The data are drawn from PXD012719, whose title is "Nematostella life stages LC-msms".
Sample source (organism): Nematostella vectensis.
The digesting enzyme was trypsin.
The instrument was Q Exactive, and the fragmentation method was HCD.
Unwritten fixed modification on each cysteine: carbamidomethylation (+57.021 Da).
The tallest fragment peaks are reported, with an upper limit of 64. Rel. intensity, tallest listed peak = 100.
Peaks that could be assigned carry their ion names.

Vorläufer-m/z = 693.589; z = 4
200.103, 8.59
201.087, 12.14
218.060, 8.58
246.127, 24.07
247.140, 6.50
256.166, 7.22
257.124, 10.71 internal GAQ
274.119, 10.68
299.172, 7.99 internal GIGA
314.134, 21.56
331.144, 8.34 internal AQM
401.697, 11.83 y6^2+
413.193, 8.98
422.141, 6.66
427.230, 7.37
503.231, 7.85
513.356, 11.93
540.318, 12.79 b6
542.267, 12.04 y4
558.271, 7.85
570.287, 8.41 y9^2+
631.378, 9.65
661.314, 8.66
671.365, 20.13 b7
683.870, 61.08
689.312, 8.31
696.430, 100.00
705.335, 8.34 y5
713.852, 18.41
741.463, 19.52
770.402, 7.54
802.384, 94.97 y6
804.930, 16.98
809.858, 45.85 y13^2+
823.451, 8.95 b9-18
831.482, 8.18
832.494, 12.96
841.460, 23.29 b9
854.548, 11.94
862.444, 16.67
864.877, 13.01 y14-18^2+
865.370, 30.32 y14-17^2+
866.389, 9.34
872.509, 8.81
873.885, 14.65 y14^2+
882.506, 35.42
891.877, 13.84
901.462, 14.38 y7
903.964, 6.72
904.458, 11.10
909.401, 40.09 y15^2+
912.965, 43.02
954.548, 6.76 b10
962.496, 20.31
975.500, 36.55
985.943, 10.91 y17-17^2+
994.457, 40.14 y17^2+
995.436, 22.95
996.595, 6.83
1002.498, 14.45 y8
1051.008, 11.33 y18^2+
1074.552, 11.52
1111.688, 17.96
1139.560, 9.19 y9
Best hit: IGIGAQMLGLAQGCFDHTVPYTHER, probability 0.99
Chemical formula: C121H187N35O36S2
Intensity explained: 41%
Backbone bonds with an ion: 13 of 24
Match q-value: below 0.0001
Protein's organism: Nematostella vectensis
Measured neutral mass: 2770.327 Da
Order taken from the database: I1-Q6, G13-D16, T22-R25